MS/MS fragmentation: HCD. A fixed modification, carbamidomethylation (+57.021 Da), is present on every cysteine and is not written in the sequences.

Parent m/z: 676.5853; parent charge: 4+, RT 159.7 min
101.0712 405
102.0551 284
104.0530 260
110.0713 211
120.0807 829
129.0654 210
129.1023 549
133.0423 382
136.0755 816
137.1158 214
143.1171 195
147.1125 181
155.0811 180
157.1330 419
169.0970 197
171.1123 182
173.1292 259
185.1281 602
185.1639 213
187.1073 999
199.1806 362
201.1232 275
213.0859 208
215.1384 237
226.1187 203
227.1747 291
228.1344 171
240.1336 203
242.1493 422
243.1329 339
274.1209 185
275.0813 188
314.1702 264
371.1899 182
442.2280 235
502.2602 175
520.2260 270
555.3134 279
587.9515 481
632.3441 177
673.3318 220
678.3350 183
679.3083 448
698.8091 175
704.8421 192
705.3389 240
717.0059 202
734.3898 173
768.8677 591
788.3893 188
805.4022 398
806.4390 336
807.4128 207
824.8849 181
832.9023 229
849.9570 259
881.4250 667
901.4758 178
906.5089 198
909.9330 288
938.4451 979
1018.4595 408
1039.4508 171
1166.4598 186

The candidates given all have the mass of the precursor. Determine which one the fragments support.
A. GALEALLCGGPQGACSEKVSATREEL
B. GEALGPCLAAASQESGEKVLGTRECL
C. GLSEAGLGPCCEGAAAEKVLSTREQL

The peptide is GALEALLCGGPQGACSEKVSATREEL (A).

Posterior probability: 0.99
Annotated peaks: 101.0712 = a2, 102.0551 = Imm-E, 129.0654 = b2, 133.0423 = Imm-C(cam), 242.1493 = b3, 243.1329 = y2-H2O, 275.0813 = int CGG, 314.1702 = int ALE, 371.1899 = b4, 442.2280 = b5, 555.3134 = b6, 587.9515 = y16³⁺, 679.3083 = y19³⁺, 704.8421 = y12²⁺, 705.3389 = y12²⁺ isotope, 717.0059 = y20³⁺, 768.8677 = y14²⁺, 805.4022 = y7, 832.9023 = y15²⁺, 881.4250 = y16²⁺, 909.9330 = y17²⁺, 938.4451 = y18²⁺, 1018.4595 = y19²⁺